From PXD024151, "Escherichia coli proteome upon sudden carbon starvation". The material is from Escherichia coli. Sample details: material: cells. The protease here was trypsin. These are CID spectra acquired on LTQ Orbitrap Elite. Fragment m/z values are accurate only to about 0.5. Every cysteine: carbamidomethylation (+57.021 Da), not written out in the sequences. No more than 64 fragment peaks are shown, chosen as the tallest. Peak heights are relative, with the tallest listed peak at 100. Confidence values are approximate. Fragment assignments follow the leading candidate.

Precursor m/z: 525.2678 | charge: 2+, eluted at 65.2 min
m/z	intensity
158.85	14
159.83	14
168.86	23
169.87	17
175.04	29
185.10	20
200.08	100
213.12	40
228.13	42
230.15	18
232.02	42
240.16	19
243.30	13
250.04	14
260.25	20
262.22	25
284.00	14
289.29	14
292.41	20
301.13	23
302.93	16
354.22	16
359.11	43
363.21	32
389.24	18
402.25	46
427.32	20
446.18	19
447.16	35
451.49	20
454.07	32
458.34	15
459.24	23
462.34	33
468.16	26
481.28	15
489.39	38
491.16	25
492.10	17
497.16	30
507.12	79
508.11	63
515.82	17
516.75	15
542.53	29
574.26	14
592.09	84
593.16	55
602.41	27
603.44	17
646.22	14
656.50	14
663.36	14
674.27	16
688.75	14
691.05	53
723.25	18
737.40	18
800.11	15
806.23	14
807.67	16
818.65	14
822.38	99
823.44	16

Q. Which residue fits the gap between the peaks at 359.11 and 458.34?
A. Taking the difference yields 99.23, in agreement with valine (V), residue mass 99.07.

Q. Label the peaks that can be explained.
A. {"y1": 175.04, "y2": 232.02, "y3": 363.21, "y4": 491.16, "y5": 592.09, "y6": 691.05, "y7": 822.38, "b2": 228.13, "b3": 359.11, "b4": 458.34, "y6-NH3": 674.27, "a2": 200.08, "y7+i": 823.44}

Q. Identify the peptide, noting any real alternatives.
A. NLMVTQMGR
ID confidence: 99%

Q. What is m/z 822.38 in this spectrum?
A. The identity of the m/z 822.38 peak is y7: the last 7 residues (MVTQMGR), charge 1+.